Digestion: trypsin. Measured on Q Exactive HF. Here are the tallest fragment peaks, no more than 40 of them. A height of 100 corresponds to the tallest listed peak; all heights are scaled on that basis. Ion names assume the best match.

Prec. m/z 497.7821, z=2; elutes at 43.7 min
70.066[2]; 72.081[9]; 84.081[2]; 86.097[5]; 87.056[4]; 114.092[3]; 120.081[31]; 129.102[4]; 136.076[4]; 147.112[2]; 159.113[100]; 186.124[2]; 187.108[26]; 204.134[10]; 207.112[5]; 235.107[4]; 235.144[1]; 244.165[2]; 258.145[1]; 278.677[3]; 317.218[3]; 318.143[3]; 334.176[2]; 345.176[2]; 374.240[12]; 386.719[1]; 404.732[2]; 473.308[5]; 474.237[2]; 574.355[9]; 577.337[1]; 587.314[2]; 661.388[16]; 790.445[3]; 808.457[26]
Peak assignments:
* 72.081 = immonium V
* 84.081 = immonium K-NH3
* 86.097 = immonium L/I
* 120.081 = immonium F
* 129.102 = y1-H2O
* 147.112 = y1
* 159.113 = a2
* 186.124 = y2-H2O
* 187.108 = b2
* 204.134 = y2
* 207.112 = int FS-CO
* 235.107 = int FS
* 258.145 = int TVG
* 278.677 = y6-H2O²⁺
* 317.218 = y3
* 334.176 = b3
* 345.176 = int STVG
* 374.240 = y4
* 404.732 = y8²⁺
* 473.308 = y5
* 574.355 = y6
* 661.388 = y7
* 790.445 = y8-H2O
* 808.457 = y8
Proposed sequence: SVFSTVGIGK [0.99]
Elemental formula: C45H75N11O14; Calculated mass: 993.5495 Da; Explained intensity: 92%; Bonds covered: 8 of 9; Order not shown by the fragments: S1-V2